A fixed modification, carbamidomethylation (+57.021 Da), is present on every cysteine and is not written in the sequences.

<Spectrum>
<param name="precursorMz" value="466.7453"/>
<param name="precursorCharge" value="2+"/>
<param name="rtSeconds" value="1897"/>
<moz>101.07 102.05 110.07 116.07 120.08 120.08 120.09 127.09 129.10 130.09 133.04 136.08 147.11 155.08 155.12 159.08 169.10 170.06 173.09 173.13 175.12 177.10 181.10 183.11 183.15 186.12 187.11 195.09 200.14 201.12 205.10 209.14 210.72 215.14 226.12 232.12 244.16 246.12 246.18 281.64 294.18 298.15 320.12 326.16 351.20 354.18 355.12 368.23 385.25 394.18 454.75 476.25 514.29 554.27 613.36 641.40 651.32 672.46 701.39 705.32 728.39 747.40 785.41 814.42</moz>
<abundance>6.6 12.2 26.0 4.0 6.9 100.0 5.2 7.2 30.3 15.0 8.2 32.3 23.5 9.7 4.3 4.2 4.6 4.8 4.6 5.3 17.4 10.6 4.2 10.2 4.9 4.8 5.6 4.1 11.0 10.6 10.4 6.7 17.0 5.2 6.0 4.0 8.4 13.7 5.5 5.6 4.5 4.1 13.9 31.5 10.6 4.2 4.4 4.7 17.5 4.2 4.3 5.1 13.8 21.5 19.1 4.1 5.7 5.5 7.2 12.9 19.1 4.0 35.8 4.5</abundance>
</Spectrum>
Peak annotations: 175.12 y1 +R, 385.25 y3 +PI, 514.29 y4 +E, 613.36 y5 +V, 728.39 y6 +D, 785.41 y7 +G, 205.10 b2 +FG, 320.12 b3 +D, 368.23 y3-NH3, 177.10 a2, 102.05 imm(E), 120.08 imm(F)
Possible identities:
  FGDVEPIR - near certain, 99%
Formula: C42H65N11O13
Calculated monoisotopic mass: 931.4763 Da
Intensity explained: 37%
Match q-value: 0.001
Measured neutral mass: 931.476 Da

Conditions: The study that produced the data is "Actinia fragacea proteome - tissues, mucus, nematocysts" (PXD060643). The sample under study is from Actinia fragacea. The sample: extract: SDT buffer protein extract, trypsin digest. Proteolytic enzyme: trypsin. Instrument used: Q Exactive HF.